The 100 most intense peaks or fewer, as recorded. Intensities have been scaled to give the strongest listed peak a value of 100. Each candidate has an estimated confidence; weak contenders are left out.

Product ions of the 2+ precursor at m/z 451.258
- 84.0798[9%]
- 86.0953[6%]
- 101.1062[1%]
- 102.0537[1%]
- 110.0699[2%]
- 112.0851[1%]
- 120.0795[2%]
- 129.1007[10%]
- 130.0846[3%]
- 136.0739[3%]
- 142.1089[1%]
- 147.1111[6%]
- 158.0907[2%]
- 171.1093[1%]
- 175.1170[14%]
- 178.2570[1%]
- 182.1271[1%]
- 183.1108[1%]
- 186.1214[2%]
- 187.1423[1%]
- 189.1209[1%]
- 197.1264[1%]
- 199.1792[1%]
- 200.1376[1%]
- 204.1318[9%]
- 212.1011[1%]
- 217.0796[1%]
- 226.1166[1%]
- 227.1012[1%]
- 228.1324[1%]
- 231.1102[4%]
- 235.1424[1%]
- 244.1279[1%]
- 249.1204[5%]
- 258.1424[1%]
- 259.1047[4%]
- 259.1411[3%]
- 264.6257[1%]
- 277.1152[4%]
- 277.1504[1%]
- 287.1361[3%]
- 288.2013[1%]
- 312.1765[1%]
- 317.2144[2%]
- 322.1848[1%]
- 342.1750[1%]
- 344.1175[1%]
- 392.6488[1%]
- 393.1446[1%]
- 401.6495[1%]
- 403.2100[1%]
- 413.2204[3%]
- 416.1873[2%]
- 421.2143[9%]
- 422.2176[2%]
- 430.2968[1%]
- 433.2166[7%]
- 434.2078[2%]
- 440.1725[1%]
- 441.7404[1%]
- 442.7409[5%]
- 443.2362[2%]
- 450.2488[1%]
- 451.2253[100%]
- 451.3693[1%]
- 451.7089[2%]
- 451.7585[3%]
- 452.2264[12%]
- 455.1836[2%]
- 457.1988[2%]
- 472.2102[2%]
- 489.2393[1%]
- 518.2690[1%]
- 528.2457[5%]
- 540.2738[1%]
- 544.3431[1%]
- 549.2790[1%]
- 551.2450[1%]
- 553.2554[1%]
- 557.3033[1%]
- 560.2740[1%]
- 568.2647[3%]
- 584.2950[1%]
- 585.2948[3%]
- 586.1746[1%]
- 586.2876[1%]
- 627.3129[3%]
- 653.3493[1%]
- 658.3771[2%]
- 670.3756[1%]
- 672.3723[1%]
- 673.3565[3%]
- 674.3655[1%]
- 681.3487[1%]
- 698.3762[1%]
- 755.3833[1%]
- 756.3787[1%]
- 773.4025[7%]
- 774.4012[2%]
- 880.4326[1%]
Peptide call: KDNNLLGK
Posterior probability: 99%
Competing matches: n/a
Molecular formula: C38H68N12O13; Theoretical neutral mass: 900.5029 Da; Cleavages seen: 7 of 7; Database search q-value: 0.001; Observed mass: 900.501 Da; Termini: one end was not made by the enzyme; Order taken from the database: none
Interpreted peaks: 84.0798 = imm. K-NH3, 86.0953 = imm. L/I, 101.1062 = a1, 129.1007 = y1-H2O, 130.0846 = y1-NH3, 147.1111 = y1, 186.1214 = y2-H2O, 204.1318 = y2, 226.1166 = b2-H2O, 227.1012 = b2-NH3, 244.1279 = b2, 317.2144 = y3, 342.1750 = int. NNL, 344.1175 = int. DNN, 430.2968 = y4, 442.7409 = parent-NH3 2+, 455.1836 = b4-NH3, 457.1988 = int. DNNL, 472.2102 = b4, 544.3431 = y5, 568.2647 = b5-NH3, 585.2948 = b5, 658.3771 = y6, 670.3756 = a6, 681.3487 = b6-NH3, 698.3762 = b6, 756.3787 = y7-NH3, 773.4025 = y7, 774.4012 = y7 isotope

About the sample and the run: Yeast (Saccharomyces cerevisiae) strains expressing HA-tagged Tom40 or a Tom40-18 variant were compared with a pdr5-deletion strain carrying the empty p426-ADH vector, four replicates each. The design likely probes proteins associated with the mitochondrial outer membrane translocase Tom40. Conditions of this sample: organism: Saccharomyces cerevisiae. Enzymatic digestion was performed using trypsin. Fragmentation = HCD.